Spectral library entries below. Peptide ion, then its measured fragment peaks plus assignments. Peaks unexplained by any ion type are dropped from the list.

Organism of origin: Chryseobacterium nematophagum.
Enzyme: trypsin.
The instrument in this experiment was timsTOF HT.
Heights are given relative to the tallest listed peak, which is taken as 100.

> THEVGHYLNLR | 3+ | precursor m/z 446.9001
239.113 <6%> b2, 331.159 <3%> b6(2+)
368.154 <6%> b3, 402.248 <25%> y3
412.696 <4%> b7(2+), 423.202 <4%> HEVG internal
486.277 <6%> y8(2+), 506.244 <6%> b5-18
515.328 <83%> y4, 524.250 <15%> b5
541.788 <9%> y9-18(2+), 542.294 <10%> y9-18(2+)+i
550.797 <10%> y9(2+), 610.331 <5%> y10-18(2+)
633.311 <22%> a6, 643.290 <8%> b6-18
661.297 <4%> b6, 678.394 <100%> y5
815.455 <11%> y6, 824.380 <3%> b7
872.476 <11%> y7, 937.445 <5%> b8
971.539 <4%> y8, 1237.650 <28%> y10
Confidence in the match: 99%

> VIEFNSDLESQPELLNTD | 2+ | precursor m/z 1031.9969
331.125 <5%> y3-18, 332.111 <6%> y3-17
349.137 <8%> y3, 444.214 <6%> y4-18
453.274 <8%> PELL internal, 462.221 <5%> y4
489.273 <5%> b4, 557.292 <4%> y5-18
567.315 <6%> PELLN internal, 575.304 <11%> y5
603.313 <7%> b5, 690.337 <5%> b6
704.338 <4%> y6, 783.390 <17%> y7-18
788.347 <3%> b7-17, 801.399 <100%> y7
805.371 <10%> b7, 911.446 <7%> y8-18
918.464 <17%> b8, 929.461 <12%> y8
1047.501 <18%> b9, 1127.521 <4%> y10-18
1128.510 <4%> y10-17, 1134.534 <11%> b10
1145.533 <4%> y10, 1244.570 <13%> b11-18
1262.590 <24%> b11, 1488.679 <8%> b13
1929.947 <22%> b17
Confidence in the match: 99%

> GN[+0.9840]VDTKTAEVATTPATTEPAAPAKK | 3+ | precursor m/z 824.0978
443.299 <18%> y4, 500.235 <7%> b10-17(2+)
507.284 <8%> y10(2+), 514.336 <4%> y5
582.327 <11%> y12-18(2+), 585.783 <18%> b12-18(2+)
682.426 <73%> y7, 811.470 <17%> y8
885.922 <5%> b18-18(2+), 912.514 <18%> y9
917.425 <14%> b9, 1013.564 <13%> y10
1016.494 <37%> b10, 1069.511 <5%> b11-18
1084.598 <7%> y11, 1087.521 <16%> b11
1163.644 <11%> y12-18, 1181.651 <38%> y12
1188.578 <22%> b12, 1264.682 <5%> y13-18
1271.608 <56%> b13-18, 1282.705 <27%> y13
1289.625 <24%> b13, 1540.762 <5%> b16-18
2084.122 <6%> y21, 2470.268 <100%> parent
Confidence in the match: 85%